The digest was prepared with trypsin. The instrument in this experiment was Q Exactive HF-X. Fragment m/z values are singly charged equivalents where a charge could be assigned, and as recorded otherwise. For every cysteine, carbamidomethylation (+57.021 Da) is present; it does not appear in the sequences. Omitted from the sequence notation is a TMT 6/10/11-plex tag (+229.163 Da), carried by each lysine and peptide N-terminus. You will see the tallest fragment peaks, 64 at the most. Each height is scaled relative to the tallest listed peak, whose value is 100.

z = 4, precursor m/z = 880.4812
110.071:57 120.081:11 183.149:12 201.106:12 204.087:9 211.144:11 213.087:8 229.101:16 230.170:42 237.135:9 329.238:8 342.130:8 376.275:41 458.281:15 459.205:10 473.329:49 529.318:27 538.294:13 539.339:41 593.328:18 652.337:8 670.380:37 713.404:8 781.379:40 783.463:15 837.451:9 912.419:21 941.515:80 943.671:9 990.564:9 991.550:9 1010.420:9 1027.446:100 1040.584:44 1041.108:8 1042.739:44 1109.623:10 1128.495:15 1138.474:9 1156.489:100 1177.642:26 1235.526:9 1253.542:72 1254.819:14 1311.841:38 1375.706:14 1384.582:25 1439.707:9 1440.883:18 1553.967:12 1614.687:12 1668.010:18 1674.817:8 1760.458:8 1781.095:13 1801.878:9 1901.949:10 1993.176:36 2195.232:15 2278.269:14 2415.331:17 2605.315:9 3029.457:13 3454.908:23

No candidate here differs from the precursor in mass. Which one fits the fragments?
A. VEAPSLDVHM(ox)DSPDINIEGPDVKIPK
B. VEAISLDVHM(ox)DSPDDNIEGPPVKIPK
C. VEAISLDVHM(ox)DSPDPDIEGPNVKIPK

Answer: A, VEAPSLDVHM(ox)DSPDINIEGPDVKIPK. Number of matched b and y ions: 20 for A, 7 for B and 8 for C.

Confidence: almost certain, 99%
Peak labels: [(941.515, "b7"), (110.071, "imm H"), (473.329, "y2"), (1042.739, "y5"), (1040.584, "b8"), (230.170, "tag ion"), (376.275, "y1"), (1311.841, "y8"), (1993.176, "y14"), (529.318, "b3"), (1177.642, "b9"), (1440.883, "y9"), (1668.010, "y11"), (2415.331, "y18-64"), (2195.232, "y16"), (458.281, "b2"), (2278.269, "y17-64"), (1254.819, "y7"), (1375.706, "b11-64"), (1781.095, "y12"), (183.149, "int(IP-28)"), (1553.967, "y10"), (211.144, "int(IP)"), (1901.949, "b16-64"), (237.135, "int(VH)"), (1439.707, "b11"), (943.671, "y4"), (329.238, "b1"), (713.404, "b5"), (1674.817, "b14-64"), (213.087, "int(PD)")]